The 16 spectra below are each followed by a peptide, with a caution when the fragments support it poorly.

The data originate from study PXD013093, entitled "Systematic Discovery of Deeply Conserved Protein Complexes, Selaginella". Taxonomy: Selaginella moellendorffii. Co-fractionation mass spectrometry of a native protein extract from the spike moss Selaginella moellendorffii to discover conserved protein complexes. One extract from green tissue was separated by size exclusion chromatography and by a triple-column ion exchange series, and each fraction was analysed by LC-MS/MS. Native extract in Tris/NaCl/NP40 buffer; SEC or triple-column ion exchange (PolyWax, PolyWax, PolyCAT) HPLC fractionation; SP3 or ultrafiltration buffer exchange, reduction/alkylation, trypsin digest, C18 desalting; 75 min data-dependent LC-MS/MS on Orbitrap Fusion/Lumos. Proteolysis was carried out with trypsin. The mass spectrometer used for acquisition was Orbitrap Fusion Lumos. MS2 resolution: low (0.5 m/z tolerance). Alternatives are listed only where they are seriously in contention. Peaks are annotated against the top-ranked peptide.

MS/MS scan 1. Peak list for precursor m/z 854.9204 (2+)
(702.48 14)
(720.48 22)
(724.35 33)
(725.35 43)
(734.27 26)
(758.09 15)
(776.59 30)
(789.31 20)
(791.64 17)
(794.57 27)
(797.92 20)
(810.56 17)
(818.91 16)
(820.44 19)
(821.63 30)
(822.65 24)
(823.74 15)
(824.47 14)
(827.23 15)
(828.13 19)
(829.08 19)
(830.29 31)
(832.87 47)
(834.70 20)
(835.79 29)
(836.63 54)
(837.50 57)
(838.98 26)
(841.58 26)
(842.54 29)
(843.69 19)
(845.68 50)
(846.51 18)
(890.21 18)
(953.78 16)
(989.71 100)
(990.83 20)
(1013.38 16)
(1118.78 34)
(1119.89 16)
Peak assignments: {"y8": 821.63, "y10 +PA": 989.71, "y11 +E": 1118.78, "b6-H2O": 702.48, "b6 or y7": 720.48, "y10 iso1": 990.83, "y11 iso1": 1119.89}
Possible peptides:
1. ELQGYEPATSANLTSK [30%]
2. something unlisted [70%]

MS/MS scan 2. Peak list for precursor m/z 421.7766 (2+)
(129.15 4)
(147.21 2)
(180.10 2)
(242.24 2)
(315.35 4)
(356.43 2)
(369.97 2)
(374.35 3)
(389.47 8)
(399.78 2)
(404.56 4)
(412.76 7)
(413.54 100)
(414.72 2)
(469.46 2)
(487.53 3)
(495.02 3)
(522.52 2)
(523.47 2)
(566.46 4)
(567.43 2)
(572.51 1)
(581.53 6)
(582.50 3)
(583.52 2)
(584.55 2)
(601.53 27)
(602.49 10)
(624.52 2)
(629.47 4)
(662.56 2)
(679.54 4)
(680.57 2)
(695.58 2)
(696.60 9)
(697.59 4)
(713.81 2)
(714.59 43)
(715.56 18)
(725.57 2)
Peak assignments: {"y1 +K": 147.21, "y3 +NL": 374.35, "y4 +I": 487.53, "y5 +N": 601.53, "y6 +L": 714.59, "b4": 469.46, "b6 +NL": 696.60, "y1-H2O": 129.15, "y5-NH3": 584.55, "b5-NH3": 566.46, "b6-NH3": 679.54, "y5 iso1": 602.49, "b6-NH3 iso1": 680.57, "y6 iso1": 715.56}
Possible peptides:
1. KLNINLK [90%]
Intensity explained: 43%; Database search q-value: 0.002

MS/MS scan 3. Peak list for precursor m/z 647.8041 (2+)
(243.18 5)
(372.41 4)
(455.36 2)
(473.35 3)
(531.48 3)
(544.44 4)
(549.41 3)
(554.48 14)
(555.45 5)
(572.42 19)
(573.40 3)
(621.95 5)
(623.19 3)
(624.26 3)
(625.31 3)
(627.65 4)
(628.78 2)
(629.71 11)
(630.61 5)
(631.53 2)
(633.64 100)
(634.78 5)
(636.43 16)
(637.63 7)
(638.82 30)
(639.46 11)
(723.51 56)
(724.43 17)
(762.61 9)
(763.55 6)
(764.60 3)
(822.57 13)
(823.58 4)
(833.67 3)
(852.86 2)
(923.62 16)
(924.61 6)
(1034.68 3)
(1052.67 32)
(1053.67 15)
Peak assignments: {"y8": 923.62, "y9 +E": 1052.67, "b2 +LE": 243.18, "b3 +E": 372.41, "y9-H2O": 1034.68, "prec-H2O^2+": 638.82, "y8 iso1": 924.61, "y9 iso1": 1053.67}
Possible peptides:
1. LEEASQMEMVK [45%]
2. something unlisted [55%]

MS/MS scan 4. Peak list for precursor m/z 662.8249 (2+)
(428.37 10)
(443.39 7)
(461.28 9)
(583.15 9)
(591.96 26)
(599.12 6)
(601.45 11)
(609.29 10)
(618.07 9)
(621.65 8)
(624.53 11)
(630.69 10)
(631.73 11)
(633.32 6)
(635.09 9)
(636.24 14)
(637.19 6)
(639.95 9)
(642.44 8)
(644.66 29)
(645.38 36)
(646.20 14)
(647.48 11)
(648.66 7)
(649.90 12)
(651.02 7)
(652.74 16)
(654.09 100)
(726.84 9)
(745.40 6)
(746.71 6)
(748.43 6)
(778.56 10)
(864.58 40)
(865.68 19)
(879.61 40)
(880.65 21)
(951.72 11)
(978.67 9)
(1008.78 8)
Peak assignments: {"y6": 778.56, "y7 +T": 879.61, "y8 +V": 978.67, "b5-H2O": 428.37, "b7-H2O": 642.44, "prec-H2O^2+": 654.09, "y7 iso1": 880.65}
Possible peptides:
1. STGTVTLEM(+15.99)VDR [50%]
2. something unlisted [50%]

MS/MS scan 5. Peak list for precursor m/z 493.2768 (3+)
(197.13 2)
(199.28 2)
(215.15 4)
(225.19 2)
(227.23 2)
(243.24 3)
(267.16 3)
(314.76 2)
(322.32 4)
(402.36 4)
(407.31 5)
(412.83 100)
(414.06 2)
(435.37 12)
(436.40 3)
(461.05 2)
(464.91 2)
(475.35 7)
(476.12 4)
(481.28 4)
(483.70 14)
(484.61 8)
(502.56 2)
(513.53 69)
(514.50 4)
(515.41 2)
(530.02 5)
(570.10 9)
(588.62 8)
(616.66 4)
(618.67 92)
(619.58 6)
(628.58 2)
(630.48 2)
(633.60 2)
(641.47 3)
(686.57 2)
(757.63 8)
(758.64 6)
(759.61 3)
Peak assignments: no ion series assigned
Possible peptides: unassigned

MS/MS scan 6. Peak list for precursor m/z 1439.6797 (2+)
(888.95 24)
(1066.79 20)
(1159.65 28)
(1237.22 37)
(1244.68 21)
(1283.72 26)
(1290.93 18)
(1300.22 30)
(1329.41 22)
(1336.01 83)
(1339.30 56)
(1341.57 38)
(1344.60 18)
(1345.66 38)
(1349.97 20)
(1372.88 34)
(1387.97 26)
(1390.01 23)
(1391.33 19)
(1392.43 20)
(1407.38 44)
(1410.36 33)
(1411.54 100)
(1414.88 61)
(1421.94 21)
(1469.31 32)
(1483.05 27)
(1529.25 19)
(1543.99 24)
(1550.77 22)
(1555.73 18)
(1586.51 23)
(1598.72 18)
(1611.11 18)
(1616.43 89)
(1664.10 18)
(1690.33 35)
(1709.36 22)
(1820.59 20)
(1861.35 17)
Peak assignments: no ion series assigned
Possible peptides: no peptide assigned

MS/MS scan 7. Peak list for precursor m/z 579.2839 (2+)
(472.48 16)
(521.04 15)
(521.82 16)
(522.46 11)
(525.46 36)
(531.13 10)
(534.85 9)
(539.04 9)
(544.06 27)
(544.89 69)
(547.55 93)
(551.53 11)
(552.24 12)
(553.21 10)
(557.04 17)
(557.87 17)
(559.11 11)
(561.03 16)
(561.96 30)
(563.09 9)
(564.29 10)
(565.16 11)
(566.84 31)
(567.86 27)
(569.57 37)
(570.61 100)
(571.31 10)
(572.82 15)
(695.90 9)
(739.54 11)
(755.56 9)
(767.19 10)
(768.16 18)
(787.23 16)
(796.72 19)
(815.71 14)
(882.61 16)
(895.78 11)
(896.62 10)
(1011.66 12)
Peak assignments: {"y6": 739.54, "y7 +G": 796.72, "y8 +V": 895.78, "b8": 882.61, "b9 +E": 1011.66, "prec-H2O^2+": 570.61}
Possible peptides:
1. DM(+15.99)VGNHLVEK [70%]
2. something unlisted [30%]

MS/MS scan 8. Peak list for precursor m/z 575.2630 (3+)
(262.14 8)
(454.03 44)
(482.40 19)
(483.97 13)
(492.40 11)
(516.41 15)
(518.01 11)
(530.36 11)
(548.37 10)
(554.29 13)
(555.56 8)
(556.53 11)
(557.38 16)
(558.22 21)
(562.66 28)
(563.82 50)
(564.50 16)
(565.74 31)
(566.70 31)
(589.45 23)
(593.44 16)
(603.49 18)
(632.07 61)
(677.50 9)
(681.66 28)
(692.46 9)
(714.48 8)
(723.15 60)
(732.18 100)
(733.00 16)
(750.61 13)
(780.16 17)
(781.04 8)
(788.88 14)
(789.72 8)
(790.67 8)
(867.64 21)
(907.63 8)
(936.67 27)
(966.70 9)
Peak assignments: {"y9^2+": 558.22, "y10^2+ +F": 632.07, "y11^2+ +V": 681.66, "y12^2+ +T": 732.18, "y13^2+ +N": 788.88, "b2 +FN": 262.14, "b9-H2O^2+": 530.36}
Possible peptides:
1. FNTVFSHDEDLM(+15.99)PR [40%]
2. something unlisted [60%]

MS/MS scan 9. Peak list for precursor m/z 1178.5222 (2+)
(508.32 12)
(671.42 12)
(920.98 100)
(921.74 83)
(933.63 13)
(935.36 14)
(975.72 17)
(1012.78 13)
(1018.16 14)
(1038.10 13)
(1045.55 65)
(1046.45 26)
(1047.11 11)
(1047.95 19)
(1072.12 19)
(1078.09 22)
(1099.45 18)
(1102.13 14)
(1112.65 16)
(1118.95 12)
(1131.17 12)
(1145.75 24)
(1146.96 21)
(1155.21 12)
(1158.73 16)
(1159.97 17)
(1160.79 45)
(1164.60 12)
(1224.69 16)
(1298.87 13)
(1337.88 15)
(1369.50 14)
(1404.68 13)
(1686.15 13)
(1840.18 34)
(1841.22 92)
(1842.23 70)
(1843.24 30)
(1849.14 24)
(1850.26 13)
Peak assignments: no ion series assigned
Possible peptides: not identified

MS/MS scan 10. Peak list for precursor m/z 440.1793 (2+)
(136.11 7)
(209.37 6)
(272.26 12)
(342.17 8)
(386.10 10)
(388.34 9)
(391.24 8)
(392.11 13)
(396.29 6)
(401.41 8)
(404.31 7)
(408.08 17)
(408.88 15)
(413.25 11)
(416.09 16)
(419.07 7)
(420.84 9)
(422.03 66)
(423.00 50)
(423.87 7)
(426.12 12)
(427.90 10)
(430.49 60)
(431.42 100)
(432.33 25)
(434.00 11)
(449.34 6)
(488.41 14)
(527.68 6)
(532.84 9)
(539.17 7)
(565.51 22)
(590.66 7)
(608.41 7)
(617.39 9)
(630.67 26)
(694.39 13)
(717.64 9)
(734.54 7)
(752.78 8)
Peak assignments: {"y2 +PR": 272.26, "y3 +E": 401.41, "y4 +S": 488.41, "y5 +E": 617.39, "b3 +M(+15.99)DE": 392.11, "b5 +SE": 608.41, "prec-H2O^2+": 431.42}
Possible peptides:
1. M(+15.99)DESEPR [70%]
2. something unlisted [30%]

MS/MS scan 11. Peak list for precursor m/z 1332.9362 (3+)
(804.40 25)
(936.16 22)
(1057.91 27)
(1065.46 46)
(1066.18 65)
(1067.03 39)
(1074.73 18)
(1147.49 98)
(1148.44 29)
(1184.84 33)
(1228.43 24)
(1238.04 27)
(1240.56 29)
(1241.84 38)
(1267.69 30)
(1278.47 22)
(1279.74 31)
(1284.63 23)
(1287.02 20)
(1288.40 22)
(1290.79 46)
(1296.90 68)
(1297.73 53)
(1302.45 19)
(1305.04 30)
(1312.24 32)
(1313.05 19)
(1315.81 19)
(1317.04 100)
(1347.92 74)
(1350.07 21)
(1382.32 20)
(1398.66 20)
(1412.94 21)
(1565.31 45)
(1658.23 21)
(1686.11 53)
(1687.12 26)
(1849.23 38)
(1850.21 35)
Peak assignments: no ion series assigned
Possible peptides: not identified

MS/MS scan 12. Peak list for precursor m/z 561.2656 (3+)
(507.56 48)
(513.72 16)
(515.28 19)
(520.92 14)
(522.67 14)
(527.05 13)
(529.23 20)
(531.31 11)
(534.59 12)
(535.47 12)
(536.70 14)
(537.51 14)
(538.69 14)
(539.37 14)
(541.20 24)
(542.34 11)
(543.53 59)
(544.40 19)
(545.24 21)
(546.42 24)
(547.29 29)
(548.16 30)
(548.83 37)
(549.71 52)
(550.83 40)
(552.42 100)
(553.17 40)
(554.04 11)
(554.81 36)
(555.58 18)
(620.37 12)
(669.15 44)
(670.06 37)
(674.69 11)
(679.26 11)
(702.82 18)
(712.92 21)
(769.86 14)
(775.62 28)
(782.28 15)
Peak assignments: no ion series assigned
Possible peptides: none found

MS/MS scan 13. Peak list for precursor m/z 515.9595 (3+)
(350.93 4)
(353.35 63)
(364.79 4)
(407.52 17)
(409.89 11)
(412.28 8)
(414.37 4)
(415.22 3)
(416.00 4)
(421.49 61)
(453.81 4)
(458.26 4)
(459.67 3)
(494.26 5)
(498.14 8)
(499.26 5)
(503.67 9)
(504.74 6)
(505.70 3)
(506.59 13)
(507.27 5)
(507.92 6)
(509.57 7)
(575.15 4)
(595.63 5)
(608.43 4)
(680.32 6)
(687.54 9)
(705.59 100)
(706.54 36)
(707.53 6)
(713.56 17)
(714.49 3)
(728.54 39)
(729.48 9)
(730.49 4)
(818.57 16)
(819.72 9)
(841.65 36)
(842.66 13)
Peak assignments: no ion series assigned
Possible peptides: no reliable match

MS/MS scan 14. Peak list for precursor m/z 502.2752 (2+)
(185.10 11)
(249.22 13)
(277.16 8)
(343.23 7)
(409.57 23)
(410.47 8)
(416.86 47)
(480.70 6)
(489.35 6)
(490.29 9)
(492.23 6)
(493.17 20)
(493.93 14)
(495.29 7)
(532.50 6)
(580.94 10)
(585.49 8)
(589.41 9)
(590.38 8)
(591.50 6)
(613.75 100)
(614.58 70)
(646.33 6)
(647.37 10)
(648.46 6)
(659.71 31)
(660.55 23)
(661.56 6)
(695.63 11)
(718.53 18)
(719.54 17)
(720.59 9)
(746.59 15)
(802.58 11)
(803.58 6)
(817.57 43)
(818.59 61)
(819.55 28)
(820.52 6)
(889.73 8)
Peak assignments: no ion series assigned
Possible peptides: unassigned

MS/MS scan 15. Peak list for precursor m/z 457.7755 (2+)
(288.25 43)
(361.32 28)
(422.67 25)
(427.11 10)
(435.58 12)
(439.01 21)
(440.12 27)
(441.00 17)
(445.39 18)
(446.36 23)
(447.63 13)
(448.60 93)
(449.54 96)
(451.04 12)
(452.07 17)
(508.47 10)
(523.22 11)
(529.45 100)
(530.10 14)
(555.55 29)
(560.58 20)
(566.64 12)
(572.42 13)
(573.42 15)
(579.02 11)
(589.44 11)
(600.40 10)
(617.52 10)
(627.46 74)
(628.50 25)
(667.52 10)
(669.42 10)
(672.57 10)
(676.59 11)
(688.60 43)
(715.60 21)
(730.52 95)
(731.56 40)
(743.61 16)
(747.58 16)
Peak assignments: no ion series assigned
Possible peptides: unassigned

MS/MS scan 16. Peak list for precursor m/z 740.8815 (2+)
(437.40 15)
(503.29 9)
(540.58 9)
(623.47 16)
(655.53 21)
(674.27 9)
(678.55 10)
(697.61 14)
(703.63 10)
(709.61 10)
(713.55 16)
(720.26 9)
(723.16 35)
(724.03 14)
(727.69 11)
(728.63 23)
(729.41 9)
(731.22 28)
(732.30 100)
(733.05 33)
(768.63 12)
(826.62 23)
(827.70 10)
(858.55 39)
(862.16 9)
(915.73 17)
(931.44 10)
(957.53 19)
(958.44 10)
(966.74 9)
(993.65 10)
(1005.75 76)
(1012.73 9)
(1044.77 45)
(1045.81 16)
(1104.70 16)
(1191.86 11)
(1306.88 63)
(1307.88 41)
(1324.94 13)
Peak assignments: no ion series assigned
Possible peptides: unassigned